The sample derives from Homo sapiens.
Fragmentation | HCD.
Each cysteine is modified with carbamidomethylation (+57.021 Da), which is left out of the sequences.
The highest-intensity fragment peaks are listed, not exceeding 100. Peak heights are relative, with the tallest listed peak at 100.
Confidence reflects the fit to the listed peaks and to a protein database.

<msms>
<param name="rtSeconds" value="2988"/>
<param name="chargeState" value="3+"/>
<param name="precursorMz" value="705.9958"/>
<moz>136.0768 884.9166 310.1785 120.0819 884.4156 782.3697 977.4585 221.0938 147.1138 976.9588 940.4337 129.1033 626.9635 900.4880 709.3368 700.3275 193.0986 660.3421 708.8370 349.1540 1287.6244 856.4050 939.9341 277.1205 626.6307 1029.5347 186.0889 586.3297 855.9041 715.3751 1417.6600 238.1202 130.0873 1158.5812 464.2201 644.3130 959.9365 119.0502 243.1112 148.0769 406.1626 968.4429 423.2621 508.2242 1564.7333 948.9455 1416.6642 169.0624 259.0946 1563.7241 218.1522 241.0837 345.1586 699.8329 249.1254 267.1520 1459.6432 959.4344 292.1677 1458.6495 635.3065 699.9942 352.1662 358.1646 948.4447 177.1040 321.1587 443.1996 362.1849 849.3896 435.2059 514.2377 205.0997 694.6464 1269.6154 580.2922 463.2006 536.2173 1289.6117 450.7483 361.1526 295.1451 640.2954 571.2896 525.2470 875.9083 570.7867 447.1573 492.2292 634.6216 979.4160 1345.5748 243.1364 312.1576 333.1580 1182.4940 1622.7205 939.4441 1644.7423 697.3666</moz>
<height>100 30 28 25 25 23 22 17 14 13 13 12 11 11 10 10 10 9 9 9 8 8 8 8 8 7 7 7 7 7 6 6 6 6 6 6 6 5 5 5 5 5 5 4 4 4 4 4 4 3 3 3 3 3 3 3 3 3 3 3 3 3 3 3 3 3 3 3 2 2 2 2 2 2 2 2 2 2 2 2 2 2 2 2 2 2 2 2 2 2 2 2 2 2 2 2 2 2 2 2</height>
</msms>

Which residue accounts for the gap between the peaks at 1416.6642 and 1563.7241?
They sit 147.0599 apart, and that matches phenylalanine (F) (residue mass 147.0684).

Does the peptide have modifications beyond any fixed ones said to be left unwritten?
No, nothing to report.

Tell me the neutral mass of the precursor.
The m/z less the proton mass (1.00728), all multiplied by 3, is 2114.966 Da.

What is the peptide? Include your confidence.
YGQGFFEEEEGKEYIYK (0.99)

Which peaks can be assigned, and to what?
136.0768,Imm-Y
884.9166,y14++ iso1
310.1785,y2
120.0819,Imm-F
884.4156,y14++
782.3697,y12++
977.4585,y16++ iso1
221.0938,b2
147.1138,y1
976.9588,y16++
940.4337,y15-NH3++ iso1
129.1033,y1-H2O
900.4880,y7
709.3368,y11++ iso1
193.0986,a2
708.8370,y11++
349.1540,b3
1287.6244,y10
856.4050,y13++ iso1
939.9341,y15-NH3++
277.1205,int. FE
1029.5347,y8
186.0889,int. GQ
586.3297,y4
855.9041,y13++
715.3751,y5
1417.6600,y11 iso1
130.0873,y1-NH3
1158.5812,y9
644.3130,y10++
243.1112,int. GQG
406.1626,int. FEE
968.4429,y16-NH3++
423.2621,y3
1564.7333,y12 iso1
948.9455,y15++ iso1
1416.6642,y11
259.0946,int. EE
1563.7241,y12
241.0837,int. EE-H2O
699.8329,y11-H2O++
249.1254,int. FE-CO
267.1520,int. FF-CO
292.1677,y2-H2O
635.3065,y10-H2O++
699.9942,prec-H2O+++
352.1662,int. GFF
948.4447,y15++
177.1040,int. GF-CO
321.1587,a3
205.0997,int. GF
1269.6154,y10-H2O
536.2173,b5-NH3
450.7483,y7++
295.1451,int. FF
571.2896,y9-H2O++ iso1
875.9083,y14-NH3++
570.7867,y9-H2O++
333.1580,int. QGF
939.4441,y15-H2O++
697.3666,y5-H2O

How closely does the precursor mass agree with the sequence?
A theoretical m/z of 705.9897 puts the error at +8.6 ppm.